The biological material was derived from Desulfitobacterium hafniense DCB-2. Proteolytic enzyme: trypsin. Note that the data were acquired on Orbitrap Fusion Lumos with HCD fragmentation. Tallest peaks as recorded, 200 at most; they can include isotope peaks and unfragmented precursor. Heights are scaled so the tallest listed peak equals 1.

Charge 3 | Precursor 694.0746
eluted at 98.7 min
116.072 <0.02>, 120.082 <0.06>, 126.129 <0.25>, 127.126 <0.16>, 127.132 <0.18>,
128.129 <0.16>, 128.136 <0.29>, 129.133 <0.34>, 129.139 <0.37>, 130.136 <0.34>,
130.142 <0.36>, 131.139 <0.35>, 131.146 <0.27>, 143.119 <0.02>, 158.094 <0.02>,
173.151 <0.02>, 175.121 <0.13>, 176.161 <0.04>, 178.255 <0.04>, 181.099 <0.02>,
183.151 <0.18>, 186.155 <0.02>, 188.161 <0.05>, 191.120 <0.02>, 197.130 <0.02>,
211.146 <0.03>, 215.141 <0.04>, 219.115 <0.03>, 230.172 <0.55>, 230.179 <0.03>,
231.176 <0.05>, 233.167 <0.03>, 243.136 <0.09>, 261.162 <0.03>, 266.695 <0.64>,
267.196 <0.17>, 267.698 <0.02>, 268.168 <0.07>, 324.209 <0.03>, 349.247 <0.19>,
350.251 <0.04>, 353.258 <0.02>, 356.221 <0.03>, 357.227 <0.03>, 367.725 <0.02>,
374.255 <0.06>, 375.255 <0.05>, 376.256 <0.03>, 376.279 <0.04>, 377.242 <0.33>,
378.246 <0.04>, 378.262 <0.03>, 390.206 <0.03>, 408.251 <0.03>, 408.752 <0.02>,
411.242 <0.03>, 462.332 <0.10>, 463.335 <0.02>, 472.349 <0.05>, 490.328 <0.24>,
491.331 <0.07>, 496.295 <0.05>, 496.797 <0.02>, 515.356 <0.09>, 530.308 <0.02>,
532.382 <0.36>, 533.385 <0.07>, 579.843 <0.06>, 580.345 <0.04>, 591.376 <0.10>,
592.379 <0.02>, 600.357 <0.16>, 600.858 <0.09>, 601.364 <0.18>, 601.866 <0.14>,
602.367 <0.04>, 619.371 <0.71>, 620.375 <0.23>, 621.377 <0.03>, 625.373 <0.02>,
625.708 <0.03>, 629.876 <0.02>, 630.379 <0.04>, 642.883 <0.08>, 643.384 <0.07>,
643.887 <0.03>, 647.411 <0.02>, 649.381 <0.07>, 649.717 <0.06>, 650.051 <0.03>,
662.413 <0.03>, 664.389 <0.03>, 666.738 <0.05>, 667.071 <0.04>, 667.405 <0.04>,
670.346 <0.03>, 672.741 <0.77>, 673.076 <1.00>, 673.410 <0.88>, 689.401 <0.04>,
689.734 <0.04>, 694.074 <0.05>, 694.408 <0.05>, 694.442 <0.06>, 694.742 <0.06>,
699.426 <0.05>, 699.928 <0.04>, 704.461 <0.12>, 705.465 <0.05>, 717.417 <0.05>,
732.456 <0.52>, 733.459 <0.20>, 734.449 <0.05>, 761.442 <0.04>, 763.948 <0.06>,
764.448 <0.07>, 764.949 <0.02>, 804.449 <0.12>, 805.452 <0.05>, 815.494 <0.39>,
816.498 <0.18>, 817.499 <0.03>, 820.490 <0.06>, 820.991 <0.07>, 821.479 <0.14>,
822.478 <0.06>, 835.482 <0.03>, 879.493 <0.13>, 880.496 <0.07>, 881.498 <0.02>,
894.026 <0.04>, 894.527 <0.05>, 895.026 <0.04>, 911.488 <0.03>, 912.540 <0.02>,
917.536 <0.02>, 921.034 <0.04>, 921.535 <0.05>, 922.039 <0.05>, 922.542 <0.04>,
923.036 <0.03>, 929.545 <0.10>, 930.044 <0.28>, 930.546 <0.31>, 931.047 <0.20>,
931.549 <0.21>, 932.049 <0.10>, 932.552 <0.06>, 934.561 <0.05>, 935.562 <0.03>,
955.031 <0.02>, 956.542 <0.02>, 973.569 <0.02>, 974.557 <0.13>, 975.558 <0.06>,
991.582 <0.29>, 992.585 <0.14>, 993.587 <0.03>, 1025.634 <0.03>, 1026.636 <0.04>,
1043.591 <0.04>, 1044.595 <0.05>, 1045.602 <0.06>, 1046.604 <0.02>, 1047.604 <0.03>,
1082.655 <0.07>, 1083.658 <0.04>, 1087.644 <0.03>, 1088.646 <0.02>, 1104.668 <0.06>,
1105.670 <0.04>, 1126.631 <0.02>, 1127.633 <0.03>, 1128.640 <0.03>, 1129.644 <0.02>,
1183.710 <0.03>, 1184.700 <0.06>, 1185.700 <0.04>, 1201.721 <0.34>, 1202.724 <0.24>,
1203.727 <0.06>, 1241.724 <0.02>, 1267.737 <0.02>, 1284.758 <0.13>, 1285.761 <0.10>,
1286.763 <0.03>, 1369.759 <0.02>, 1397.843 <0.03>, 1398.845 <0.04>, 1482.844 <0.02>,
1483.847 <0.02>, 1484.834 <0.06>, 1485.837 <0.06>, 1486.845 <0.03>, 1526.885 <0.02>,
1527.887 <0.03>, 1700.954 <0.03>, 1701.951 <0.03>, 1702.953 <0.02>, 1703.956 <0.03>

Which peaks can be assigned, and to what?
ion	m/z
imm F	120.08
reporter	126.13
reporter	127.13
reporter	127.13
reporter	128.13
reporter	128.14
reporter	129.13
reporter	129.14
reporter	130.14
reporter	130.14
reporter	131.14
reporter	131.15
y1-NH3	158.09
y1	175.12
int(PI-CO)	183.15
int(PI)	211.15
int(IE-CO)	215.14
cleaved tag	230.17
cleaved tag iso1	231.18
int(IE)	243.14
y2^2	266.70
y2^2 iso1	267.20
y2^2 iso2	267.70
int(PIG)	268.17
y3^2	324.21
a1	349.25
a1 iso1	350.25
int(IEL)	356.22
y4^2	367.73
b1	377.24
b1 iso1	378.25
y5^2	411.24
a2	462.33
a2 iso1	463.34
b2	490.33
b2 iso1	491.33
y7^2	496.30
y7^2 iso1	496.80
y2-NH3	515.36
y2	532.38
y2 iso1	533.39
a3	591.38
a3 iso1	592.38
y9^2	601.36
y9^2 iso1	601.87
y9^2 iso2	602.37
b3	619.37
b3 iso1	620.38
b3 iso2	621.38
y3-NH3	630.38
y3	647.41
precursor-CH4SO^3	672.74
precursor-CH4SO^3 iso1	673.08
precursor-CH4SO^3 iso2	673.41
precursor^3	694.07
precursor^3 iso1	694.41
precursor^3 iso2	694.74
a4	704.46
a4 iso1	705.47
y4-NH3	717.42
b4	732.46
b4 iso1	733.46
y4	734.45
y5-NH3	804.45
y5-NH3 iso1	805.45
b5-CH4SO	815.49
b5-CH4SO iso1	816.50
b5-CH4SO iso2	817.50
y5	821.48
y5 iso1	822.48
b5	879.49
b5 iso1	880.50
b5 iso2	881.50
y6-NH3	917.54
y6	934.56
y6 iso1	935.56
y7-H2O	973.57
y7-NH3	974.56
y7-NH3 iso1	975.56
y7	991.58
y7 iso1	992.59
y7 iso2	993.59
b7-CH4SO	1025.63
b7-CH4SO iso1	1026.64
b8-CH4SO	1082.66
b8-CH4SO iso1	1083.66
y8-NH3	1087.64
y8-NH3 iso1	1088.65
y8	1104.67
y8 iso1	1105.67
y9-H2O	1183.71
y9-NH3	1184.70
y9-NH3 iso1	1185.70
y9	1201.72
y9 iso1	1202.72
y9 iso2	1203.73
b9-H2O	1241.72
y10-CH4SO	1284.76
y10-CH4SO iso1	1285.76
y10-CH4SO iso2	1286.76
y11-CH4SO	1397.84
y11-CH4SO iso1	1398.85
b12-CH4SO	1484.83
b12-CH4SO iso1	1485.84
b12-CH4SO iso2	1486.85
y12-CH4SO	1526.89
y12-CH4SO iso1	1527.89

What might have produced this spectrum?
(+229.16)-FIELM(+15.99)PIGISSDK(+229.16)R (confidence 99%)